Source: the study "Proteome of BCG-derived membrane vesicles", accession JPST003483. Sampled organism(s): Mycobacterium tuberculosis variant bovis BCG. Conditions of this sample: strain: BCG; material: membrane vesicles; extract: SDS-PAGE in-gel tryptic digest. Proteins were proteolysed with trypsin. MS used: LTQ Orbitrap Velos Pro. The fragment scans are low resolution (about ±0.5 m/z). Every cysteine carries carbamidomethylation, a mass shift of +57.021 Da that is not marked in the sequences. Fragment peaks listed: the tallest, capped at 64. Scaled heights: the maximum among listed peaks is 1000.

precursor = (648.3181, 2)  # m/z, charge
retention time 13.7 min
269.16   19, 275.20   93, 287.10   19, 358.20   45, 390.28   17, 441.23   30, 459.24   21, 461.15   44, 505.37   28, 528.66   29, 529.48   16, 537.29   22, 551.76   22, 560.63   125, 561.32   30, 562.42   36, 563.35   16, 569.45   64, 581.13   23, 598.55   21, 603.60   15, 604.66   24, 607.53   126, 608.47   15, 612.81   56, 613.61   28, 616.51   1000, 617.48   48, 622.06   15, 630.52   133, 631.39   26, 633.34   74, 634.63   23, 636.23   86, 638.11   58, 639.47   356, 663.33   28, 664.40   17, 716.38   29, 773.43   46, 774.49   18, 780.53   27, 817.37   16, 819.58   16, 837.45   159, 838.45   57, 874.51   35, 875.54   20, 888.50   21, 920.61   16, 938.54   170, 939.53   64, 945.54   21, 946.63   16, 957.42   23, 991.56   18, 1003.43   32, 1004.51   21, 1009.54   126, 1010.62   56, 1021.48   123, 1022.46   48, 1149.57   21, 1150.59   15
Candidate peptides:
1. ASQATGM[+15.9949]ATADKK, high, 99%
Modifications: oxidation on M7; Error: +2.3 ppm; Explained intensity: 46%; Protein match: Trehalose monomycolate exporter MmpL3 (mmpL3, P9WJV5); Taxon: Mycobacterium tuberculosis; Observed mass: 1294.622 Da
Explained peaks: {"639.47": "precursor-H2O^2", "938.54": "y9", "837.45": "y8", "1009.54": "y10", "1021.48": "b11", "275.20": "y2", "633.34": "y6", "569.45": "y11^2", "939.53": "y9 13C", "838.45": "y8 13C", "1010.62": "y10 13C", "612.81": "y12^2", "1022.46": "b11 13C", "358.20": "b4", "562.42": "y5", "1003.43": "b11-H2O", "441.23": "b5-H2O", "716.38": "b8-H2O", "505.37": "y10^2", "663.33": "b7", "780.53": "y7", "459.24": "b5", "888.50": "b10-H2O", "1149.57": "b12", "269.16": "b3-H2O", "991.56": "y10-H2O", "390.28": "y3", "817.37": "b9-H2O", "563.35": "y5 13C", "1150.59": "b12 13C"}